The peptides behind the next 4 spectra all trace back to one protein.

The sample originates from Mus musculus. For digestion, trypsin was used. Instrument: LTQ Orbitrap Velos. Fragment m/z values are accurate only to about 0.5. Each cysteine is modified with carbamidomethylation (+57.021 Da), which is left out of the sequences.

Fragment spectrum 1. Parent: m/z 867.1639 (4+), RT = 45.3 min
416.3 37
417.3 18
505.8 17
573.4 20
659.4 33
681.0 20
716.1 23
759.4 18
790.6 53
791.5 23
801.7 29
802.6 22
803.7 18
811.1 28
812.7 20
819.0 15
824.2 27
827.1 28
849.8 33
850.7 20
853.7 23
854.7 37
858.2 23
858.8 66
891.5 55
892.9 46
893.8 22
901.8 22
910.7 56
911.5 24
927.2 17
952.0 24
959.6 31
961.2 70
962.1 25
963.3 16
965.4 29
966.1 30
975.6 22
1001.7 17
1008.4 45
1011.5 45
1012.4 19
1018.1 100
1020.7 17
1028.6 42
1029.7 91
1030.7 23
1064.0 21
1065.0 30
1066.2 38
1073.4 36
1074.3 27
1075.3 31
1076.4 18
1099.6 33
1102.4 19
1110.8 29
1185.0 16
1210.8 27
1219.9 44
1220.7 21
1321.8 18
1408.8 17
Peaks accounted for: 416.3 y3 | 659.4 y5 | 790.6 y6 | 891.5 y7 | 1028.6 y8 | 1099.6 y9 | 910.7 y17^2+ | 961.2 y18^2+ | 1029.7 y19^2+ | 1073.4 y20^2+ | 716.1 y20^3+ | 927.2 y25^3+ | 573.4 b5 | 1321.8 b11 | 1408.8 b12 | 824.2 b14^2+ | 1075.3 b20^2+ | 1110.8 b21^2+ | 1219.9 b23^2+ | 892.9 b25^3+ | 952.0 y18-H2O^2+ | 1020.7 y19-H2O^2+ | 966.1 b18-H2O^2+ | 1001.7 b19-H2O^2+ | 1066.2 b20-H2O^2+ | 1210.8 b23-H2O^2+ | 759.4 y13^2+ or y21^3+ | 791.5 y6 isotope
Ranking:
  YGSHKDLYILMSHTSGSAAEAFAHTMQDLQR | 0.99

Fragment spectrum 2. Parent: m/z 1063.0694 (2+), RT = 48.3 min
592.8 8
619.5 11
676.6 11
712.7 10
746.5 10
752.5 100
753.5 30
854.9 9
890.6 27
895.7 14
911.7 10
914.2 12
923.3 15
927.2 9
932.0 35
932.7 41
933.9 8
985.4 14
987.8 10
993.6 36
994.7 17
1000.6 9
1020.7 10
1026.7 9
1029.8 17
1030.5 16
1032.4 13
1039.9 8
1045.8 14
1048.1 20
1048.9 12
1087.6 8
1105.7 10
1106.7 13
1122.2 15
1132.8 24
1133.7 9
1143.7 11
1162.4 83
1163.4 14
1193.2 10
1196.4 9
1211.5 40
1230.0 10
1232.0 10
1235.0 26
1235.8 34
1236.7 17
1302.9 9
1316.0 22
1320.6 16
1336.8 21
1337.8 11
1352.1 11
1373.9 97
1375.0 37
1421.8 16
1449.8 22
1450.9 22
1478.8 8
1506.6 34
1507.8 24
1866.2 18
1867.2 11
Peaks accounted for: 619.5 y5 | 676.6 y6 | 890.6 y8 | 1132.8 y10 | 1302.9 y12 | 1373.9 y13 | 932.0 y17^2+ | 752.5 b6 | 993.6 b9 | 1106.7 b10 | 1235.8 b11 | 1336.8 b12 | 1449.8 b13 | 1866.2 b17 | 1421.8 a13 | 1478.8 a14 | 753.5 b6 isotope | 994.7 b9 isotope | 1133.7 y10 isotope | 1236.7 b11 isotope | 1337.8 b12 isotope | 1375.0 y13 isotope | 1450.9 b13 isotope | 1867.2 b17 isotope
Ranking:
  FDRFADAAVLETLGPYVLK | 0.99

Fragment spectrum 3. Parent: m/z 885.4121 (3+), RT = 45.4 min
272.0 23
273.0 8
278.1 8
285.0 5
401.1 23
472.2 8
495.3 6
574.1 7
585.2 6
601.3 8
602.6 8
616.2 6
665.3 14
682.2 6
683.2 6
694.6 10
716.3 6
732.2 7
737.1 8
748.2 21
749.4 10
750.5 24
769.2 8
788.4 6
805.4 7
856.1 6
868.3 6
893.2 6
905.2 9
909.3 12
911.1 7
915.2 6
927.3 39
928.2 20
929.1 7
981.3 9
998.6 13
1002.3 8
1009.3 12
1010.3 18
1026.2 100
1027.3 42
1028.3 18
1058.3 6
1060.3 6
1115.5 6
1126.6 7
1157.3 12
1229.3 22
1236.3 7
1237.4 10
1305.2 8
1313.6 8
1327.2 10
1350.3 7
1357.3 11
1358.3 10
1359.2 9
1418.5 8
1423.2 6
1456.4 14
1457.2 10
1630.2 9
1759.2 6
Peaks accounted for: 272.0 y2 | 401.1 y3 | 472.2 y4 | 601.3 y5 | 748.2 y6 | 1058.3 y8 | 1418.5 y11 | 278.1 b2 | 682.2 b6 | 769.2 b7 | 927.3 b9 | 1026.2 b10 | 909.3 b9-H2O | 1009.3 b10-NH3 | 749.4 y6 isotope | 928.2 b9 isotope
Ranking:
  YNPGSYSSAVPLLCSYFFEAEPR | 0.99

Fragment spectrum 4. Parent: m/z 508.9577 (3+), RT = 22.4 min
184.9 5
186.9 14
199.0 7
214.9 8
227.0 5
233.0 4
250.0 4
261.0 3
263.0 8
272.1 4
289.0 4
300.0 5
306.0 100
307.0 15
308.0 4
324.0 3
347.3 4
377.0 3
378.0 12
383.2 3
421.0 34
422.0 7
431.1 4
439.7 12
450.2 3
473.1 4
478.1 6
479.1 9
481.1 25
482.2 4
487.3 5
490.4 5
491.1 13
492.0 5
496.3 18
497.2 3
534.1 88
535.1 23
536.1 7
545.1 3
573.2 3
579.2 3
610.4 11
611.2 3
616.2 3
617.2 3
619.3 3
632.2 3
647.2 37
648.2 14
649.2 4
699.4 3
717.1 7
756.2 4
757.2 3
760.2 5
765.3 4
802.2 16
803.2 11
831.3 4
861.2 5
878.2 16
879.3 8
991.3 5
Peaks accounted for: 306.0 y2 | 421.0 y3 | 534.1 y4 | 647.2 y5 | 760.2 y6 | 831.3 y7 | 478.1 b4 | 579.2 b5 | 765.3 b7 | 383.2 b7^2+ | 878.2 b8 | 439.7 b8^2+ | 496.3 b9^2+ | 610.4 b11^2+ | 289.0 y2-NH3 | 422.0 y3 isotope | 535.1 y4 isotope | 648.2 y5 isotope | 879.3 b8 isotope
Ranking:
  KIVHTDALIIDMR | 0.99

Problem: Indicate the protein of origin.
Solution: Retinol-binding protein 3 (Rbp3, P49194).

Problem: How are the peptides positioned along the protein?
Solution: FDRFADAAVLETLGPYVLK (442-460), YNPGSYSSAVPLLCSYFFEAEPR (782-804), YGSHKDLYILMSHTSGSAAEAFAHTMQDLQR (832-862), KIVHTDALIIDMR (1068-1080).

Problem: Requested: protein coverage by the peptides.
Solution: Residue count: 86 covered of 1234 total (7%).